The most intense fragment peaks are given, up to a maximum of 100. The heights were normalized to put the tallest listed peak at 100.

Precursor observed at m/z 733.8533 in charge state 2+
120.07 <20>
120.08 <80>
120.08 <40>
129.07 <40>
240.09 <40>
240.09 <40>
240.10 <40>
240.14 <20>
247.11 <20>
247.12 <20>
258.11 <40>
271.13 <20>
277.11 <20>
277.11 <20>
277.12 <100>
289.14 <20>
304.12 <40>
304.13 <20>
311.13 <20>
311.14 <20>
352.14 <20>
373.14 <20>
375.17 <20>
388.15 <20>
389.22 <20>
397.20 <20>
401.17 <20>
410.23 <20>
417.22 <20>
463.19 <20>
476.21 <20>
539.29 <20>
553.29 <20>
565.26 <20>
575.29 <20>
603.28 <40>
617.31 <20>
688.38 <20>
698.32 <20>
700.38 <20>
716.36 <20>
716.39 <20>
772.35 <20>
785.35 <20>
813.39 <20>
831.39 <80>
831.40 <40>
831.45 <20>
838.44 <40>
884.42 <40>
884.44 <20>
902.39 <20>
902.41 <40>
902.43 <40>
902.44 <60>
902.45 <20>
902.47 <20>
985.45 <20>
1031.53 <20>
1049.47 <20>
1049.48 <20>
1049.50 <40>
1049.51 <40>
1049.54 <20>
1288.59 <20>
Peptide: VM[+15.9949]GLGELDAFEQAA, probability 99%
Elemental formula: C63H99N15O23S
Error: +11.0 ppm
Share of listed intensity explained: 26%
Protein: malate dehydrogenase (MDH2, P93106)
Location: 315-328
Peptide ends: one end was not made by the enzyme
Stretches of unproven order: V1-M2, G5-E6, E11-A14
Labelled peaks:
m/z 120.08: immonium F
m/z 247.11: b2
m/z 304.13: b3
m/z 375.17: int. M[+15.9949]GLG
m/z 401.17: y4-17
m/z 417.22: b4
m/z 476.21: int. AFEQ
m/z 565.26: y5
m/z 603.28: b6
m/z 716.36: b7
m/z 813.39: b8-18
m/z 831.39: b8
m/z 884.42: b9-18
m/z 902.43: b9
m/z 1049.50: b10
m/z 1288.59: b12-18

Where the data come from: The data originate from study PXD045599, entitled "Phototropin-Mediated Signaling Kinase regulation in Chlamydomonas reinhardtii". The sample derives from Chlamydomonas reinhardtii. The protease here was trypsin. Which instrument? TripleTOF 5600.